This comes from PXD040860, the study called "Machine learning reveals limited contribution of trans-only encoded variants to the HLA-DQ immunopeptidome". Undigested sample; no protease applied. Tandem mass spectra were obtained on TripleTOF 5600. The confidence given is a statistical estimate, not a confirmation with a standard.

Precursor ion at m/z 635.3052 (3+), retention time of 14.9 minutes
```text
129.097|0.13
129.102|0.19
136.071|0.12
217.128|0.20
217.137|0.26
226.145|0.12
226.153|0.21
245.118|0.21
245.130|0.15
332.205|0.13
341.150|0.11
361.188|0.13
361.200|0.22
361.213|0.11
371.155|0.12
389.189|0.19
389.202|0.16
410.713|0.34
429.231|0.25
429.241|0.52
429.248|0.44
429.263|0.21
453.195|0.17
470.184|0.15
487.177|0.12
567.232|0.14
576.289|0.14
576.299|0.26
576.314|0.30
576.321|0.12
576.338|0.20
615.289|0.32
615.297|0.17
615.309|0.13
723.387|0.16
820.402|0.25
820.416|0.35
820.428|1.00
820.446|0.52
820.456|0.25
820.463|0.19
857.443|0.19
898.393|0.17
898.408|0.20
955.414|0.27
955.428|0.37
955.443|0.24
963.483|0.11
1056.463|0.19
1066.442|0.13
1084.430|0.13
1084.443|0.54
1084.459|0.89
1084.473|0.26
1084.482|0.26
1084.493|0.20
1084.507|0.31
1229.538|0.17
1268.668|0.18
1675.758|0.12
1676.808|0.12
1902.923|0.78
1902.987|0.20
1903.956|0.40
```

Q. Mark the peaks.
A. 820.428 y7+, 429.248 y4+, 955.428 b10+, 410.713 y7++, 615.289 b6+, 576.314 y5+, 1084.473 b11+, 361.200 a4+, 898.408 b9+, 1056.463 a11+, 389.189 b4+, 723.387 y6+, 470.184 int(PGEGE), 1066.442 b11-H2O+, 341.150 int(PGEG)

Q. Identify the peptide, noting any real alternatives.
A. PGPHPEPGEGEPFFPKGQ
Confidence: 0.99

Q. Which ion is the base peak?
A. You are looking at y7+ at m/z 820.428, which corresponds to the last 7 residues (PFFPKGQ), charge 1+.